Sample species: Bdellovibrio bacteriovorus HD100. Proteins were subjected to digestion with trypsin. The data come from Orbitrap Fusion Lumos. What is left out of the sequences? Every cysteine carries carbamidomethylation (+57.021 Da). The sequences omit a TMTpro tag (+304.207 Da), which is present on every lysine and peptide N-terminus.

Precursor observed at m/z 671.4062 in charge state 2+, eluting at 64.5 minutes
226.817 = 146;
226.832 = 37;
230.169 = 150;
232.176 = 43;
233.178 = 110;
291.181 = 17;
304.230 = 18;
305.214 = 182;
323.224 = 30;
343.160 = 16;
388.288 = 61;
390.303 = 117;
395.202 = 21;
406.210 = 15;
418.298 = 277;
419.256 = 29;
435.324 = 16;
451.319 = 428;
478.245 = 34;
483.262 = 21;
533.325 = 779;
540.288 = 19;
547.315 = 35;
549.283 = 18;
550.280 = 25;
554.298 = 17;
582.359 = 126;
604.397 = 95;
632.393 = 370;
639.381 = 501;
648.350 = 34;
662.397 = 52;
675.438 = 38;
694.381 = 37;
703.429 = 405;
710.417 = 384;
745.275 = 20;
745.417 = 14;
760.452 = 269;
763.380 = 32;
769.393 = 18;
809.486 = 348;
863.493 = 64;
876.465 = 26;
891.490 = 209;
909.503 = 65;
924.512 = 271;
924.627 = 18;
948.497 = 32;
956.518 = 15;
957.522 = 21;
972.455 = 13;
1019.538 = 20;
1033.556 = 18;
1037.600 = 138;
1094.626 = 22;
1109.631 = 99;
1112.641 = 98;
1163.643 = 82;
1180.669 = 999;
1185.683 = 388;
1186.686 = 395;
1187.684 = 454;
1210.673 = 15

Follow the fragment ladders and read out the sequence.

A precursor at m/z 671.4062 with charge 2+ means a neutral mass of 1340.798 Da.

Take water plus a proton (19.018) as the start and read the y series from the C-terminus:
y1 451.319: +432.301 = K(+304.21)
y2 582.359: +131.040 = M
y3 639.381: +57.022 = G
y4 710.417: +71.036 = A
y5 809.486: +99.069 = V
y6 924.512: +115.026 = D
MH+ minus the last y ion: 417.29 = L/I with the terminal +304.21

For the b series, read from the N-terminus and start from a proton (1.007):
b1 418.298: +417.291 = L/I with the terminal +304.21
b2 533.325: +115.027 = D
b3 632.393: +99.068 = V
b4 703.429: +71.036 = A
b5 760.452: +57.023 = G
b6 891.490: +131.038 = M
From the final b ion to the whole peptide (MH+ minus water): 432.30 = K(+304.21)

Assigned peptide LDVAGMK, theoretical mass 1340.798 Da. The ladders do not distinguish L from I.

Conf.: 0.99
Interpreted peaks: y1 at 451.319, y2 at 582.359, y3 at 639.381, y4 at 710.417, y5 at 809.486, y6 at 924.512, b1 at 418.298, b2 at 533.325, b3 at 632.393, b4 at 703.429, b5 at 760.452, b6 at 891.490, a1 at 390.303, a3 at 604.397, a4 at 675.438, a6 at 863.493, precursor-H2O(2+) at 662.397, internal-DVAG at 343.160, intact tag at 305.214